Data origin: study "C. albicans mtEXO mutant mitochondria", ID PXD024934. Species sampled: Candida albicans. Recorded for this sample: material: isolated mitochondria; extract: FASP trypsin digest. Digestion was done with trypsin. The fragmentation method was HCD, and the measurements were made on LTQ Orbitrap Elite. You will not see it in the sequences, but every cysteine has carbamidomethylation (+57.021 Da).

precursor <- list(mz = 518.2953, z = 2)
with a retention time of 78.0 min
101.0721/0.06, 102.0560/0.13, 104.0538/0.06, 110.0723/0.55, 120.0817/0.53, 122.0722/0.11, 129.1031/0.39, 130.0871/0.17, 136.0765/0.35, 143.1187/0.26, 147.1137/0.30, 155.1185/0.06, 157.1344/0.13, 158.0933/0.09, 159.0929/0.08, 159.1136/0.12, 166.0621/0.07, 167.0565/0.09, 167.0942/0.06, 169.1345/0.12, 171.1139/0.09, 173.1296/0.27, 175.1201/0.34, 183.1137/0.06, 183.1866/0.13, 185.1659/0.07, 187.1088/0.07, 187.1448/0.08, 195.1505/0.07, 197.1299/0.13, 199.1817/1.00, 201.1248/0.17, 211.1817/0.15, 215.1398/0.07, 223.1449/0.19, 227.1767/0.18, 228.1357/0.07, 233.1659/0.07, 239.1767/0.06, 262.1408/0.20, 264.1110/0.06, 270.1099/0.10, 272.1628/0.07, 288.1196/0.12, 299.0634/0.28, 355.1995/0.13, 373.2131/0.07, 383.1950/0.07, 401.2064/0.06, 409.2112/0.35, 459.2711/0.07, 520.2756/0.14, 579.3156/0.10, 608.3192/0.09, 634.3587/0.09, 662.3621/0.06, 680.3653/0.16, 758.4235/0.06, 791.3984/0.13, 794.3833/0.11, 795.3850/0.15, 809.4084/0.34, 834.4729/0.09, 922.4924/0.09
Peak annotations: {"102.06": "imm. E", "120.08": "imm. F", "129.10": "y1-H2O", "130.09": "y1-NH3", "147.11": "y1", "199.18": "a2", "227.18": "b2", "262.14": "y2", "270.11": "int ETG-H2O", "272.16": "int TGI", "288.12": "int ETG", "401.21": "int IETG", "409.21": "y3", "579.32": "y5", "680.37": "y6", "791.40": "y7-H2O", "809.41": "y7", "922.49": "y8"}
First choice: LIETGIFDK (90%)
Modified residues: none; Calculated monoisotopic mass: 1034.5648 Da; Explained intensity: 43%; Bonds covered: 7 of 8; Species: Candida albicans